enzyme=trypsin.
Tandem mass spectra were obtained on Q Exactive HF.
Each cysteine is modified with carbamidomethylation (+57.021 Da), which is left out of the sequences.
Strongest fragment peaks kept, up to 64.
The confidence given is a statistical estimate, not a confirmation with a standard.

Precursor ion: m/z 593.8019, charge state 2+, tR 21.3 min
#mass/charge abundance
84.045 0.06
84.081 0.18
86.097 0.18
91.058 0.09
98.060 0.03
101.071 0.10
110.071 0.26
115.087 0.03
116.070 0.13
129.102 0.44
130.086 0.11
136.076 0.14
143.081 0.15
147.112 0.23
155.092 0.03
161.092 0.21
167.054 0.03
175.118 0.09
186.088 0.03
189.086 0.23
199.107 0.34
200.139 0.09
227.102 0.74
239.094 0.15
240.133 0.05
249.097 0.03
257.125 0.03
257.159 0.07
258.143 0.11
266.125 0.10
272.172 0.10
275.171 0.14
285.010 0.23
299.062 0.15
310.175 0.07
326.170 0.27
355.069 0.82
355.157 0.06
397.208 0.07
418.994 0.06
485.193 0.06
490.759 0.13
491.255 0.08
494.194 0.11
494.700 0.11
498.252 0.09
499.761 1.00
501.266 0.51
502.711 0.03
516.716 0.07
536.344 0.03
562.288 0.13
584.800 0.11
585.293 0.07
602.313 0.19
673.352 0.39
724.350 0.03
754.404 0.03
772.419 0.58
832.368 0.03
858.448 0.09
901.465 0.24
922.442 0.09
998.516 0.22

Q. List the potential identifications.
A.
  STPEVATPEQK (confidence 99%)

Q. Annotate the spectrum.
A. 147.112 (y1+); 275.171 (y2+); 501.266 (y4+); 602.313 (y5+); 673.352 (y6+); 772.419 (y7+); 901.465 (y8+); 998.516 (y9+); 499.761 (y9++); 189.086 (b2+); 585.293 (b6+); 129.102 (y1-H2O+); 130.086 (y1-NH3+); 257.159 (y2-H2O+); 754.404 (y7-H2O+); 490.759 (y9-H2O++); 161.092 (a2+); 258.143 (a3+); 584.800 (prec-H2O++); 199.107 (TP internal); 227.102 (PE internal); 326.170 (PEV internal); 397.208 (PEVA internal); 498.252 (PEVAT internal); 84.045 (E-H2O immonium); 84.081 (K-NH3 immonium); 101.071 (Q immonium)

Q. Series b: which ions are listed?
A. b2 and b6.

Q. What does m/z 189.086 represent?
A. m/z 189.086: b2+, the first 2 residues (ST), charge 1+.